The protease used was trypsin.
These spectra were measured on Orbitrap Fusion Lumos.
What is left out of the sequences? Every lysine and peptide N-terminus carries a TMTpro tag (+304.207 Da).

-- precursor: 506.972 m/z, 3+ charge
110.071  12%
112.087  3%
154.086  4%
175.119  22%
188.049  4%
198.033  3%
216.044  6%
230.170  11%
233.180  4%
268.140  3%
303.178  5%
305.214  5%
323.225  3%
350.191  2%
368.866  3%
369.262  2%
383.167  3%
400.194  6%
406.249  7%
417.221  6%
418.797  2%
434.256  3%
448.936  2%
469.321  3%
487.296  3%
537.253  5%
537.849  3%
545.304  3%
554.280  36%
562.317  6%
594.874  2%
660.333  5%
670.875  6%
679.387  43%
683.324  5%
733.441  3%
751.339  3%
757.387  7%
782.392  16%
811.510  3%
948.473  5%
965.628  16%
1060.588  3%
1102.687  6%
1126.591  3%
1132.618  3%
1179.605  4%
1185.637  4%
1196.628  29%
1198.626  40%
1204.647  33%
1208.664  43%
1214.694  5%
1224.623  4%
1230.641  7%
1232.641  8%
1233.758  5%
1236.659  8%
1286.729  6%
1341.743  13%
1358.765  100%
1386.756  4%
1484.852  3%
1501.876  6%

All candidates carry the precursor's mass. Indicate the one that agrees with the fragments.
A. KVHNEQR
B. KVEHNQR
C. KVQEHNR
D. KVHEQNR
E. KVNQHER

Candidate B, KVEHNQR.

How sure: high
Assignments: 110.071 is Imm-H, 112.087 is Imm-R-NH3, 175.119 is y1, 303.178 is y2, 305.214 is tag ion, 369.262 is b1++, 400.194 is y3-NH3, 417.221 is y3, 418.797 is b2++, 537.253 is y4-NH3, 554.280 is y4, 683.324 is y5, 782.392 is y6, 965.628 is b3, 1102.687 is b4